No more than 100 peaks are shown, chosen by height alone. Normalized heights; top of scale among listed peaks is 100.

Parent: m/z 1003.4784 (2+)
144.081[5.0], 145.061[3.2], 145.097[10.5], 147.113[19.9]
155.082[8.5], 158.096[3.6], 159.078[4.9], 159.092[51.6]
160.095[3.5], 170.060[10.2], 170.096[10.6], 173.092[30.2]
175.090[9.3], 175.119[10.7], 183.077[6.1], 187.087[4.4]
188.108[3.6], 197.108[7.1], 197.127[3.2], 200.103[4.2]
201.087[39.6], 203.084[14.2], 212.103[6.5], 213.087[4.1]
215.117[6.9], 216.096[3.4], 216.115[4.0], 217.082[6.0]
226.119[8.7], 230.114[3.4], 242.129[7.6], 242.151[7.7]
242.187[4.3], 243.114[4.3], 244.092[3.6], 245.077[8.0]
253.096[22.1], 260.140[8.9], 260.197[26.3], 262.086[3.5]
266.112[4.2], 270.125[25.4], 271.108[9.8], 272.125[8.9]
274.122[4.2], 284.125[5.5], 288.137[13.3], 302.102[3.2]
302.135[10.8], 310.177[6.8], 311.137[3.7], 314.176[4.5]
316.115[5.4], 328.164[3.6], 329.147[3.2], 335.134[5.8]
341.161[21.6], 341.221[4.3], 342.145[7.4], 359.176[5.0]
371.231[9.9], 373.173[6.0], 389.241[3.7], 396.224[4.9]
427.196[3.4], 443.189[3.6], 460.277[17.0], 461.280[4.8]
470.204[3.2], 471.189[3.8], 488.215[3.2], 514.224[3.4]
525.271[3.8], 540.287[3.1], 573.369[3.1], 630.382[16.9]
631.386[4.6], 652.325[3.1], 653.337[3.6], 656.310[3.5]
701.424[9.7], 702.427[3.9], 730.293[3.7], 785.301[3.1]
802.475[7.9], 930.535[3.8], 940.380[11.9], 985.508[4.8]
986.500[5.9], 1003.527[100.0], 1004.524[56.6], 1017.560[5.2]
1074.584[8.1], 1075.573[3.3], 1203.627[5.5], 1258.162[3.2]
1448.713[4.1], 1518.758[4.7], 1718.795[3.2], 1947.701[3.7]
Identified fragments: 147.11 y1, 260.20 y2, 389.24 y3, 460.28 y4, 573.37 y5, 630.38 y6, 701.42 y7, 802.48 y8, 930.54 y9, 1017.56 y10, 1074.58 y11, 1203.63 y12, 1518.76 y15, 1718.80 y17, 288.14 b2, 359.18 b3, 488.22 b4, 242.19 y2-H2O, 371.23 y3-H2O, 270.13 b2-H2O, 341.16 b3-H2O, 470.20 b4-H2O, 785.30 b7-H2O, 260.14 a2, 212.10 internal TAG-H2O, 230.11 internal TAG, 242.15 internal AGL, 272.13 internal AEA, 284.13 internal TAE-H2O, 302.10 internal DEG, 302.14 internal TAE, 316.12 internal AED, 373.17 internal TAEA, 159.09 immonium W, 160.10 immonium W isotope, 461.28 y4 isotope, 631.39 y6 isotope, 702.43 y7 isotope
Peptide call: WTAEAEDEGSQTAGLAELK [99%]
PTMs: none | Elemental formula: C85H132N22O34 | Precursor error: +7.3 ppm | Matched intensity: 39% | Backbone bonds with an ion: 15 of 18 | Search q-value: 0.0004

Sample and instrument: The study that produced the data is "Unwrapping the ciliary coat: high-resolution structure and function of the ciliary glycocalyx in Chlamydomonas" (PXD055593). Species sampled: Chlamydomonas reinhardtii. Isolated cilia lysed in Tris/SDS buffer with sonication, 60 µg protein digested with trypsin and desalted; nano-LC on a 50 cm C18 column, Q Exactive HF, in-source collision-induced dissociation MS/MS for N-glycopeptide identification. Experimental condition: strain: M32; genotype: wild type; material: isolated cilia. The proteins had been digested by trypsin. Run on Q Exactive HF, fragmented with HCD.